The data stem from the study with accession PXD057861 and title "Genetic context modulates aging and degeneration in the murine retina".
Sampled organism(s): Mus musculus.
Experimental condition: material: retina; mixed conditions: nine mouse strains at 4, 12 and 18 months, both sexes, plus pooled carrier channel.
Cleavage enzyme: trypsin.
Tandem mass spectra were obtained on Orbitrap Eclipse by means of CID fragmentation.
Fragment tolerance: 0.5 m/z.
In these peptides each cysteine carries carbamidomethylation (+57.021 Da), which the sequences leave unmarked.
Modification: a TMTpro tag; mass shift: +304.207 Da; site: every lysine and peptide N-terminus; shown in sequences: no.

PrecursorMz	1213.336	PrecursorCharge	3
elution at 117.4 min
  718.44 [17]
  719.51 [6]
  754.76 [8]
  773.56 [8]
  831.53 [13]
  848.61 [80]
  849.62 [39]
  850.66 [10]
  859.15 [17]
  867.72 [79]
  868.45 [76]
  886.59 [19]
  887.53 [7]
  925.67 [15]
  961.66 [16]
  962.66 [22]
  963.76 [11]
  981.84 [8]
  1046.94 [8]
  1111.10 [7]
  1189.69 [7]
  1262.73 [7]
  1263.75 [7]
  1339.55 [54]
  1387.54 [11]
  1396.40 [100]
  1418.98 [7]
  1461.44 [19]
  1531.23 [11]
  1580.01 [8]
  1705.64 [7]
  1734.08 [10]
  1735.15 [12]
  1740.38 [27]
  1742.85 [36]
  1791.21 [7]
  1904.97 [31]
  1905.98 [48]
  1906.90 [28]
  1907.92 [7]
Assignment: NIADLMTQAGVEELDPENKIPTAQK
Assignment confidence: 90%
Share of listed intensity explained: 50% | Bond coverage: 10 of 24 | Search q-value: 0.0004 | Protein match: Heat shock factor-binding protein 1 (Hsbp1, Q9CQZ1) | Taxon: Mus musculus | Measured neutral mass: 3636.986 Da
Fragment assignments:
  718.44 [17] (b_4)
  719.51 [6] (b_4 iso1)
  754.76 [8] (y_8++)
  773.56 [8] (?)
  831.53 [13] (b_5)
  848.61 [80] (y_5)
  849.62 [39] (y_5 iso1)
  850.66 [10] (?)
  859.15 [17] (?)
  867.72 [79] (y_10++)
  868.45 [76] (?)
  886.59 [19] (b_14-H2O++)
  887.53 [7] (?)
  925.67 [15] (?)
  961.66 [16] (y_6)
  962.66 [22] (b_6)
  963.76 [11] (b_6 iso1)
  981.84 [8] (y_12++)
  1046.94 [8] (?)
  1111.10 [7] (y_14++)
  1189.69 [7] (?)
  1262.73 [7] (b_9)
  1263.75 [7] (b_9 iso1)
  1339.55 [54] (b_19++)
  1387.54 [11] (?)
  1396.40 [100] (?)
  1418.98 [7] (b_11)
  1461.44 [19] (?)
  1531.23 [11] (?)
  1580.01 [8] (?)
  1705.64 [7] (?)
  1734.08 [10] (y_10)
  1735.15 [12] (y_10 iso1)
  1740.38 [27] (?)
  1742.85 [36] (?)
  1791.21 [7] (?)
  1904.97 [31] (b_15)
  1905.98 [48] (?)
  1906.90 [28] (?)
  1907.92 [7] (?)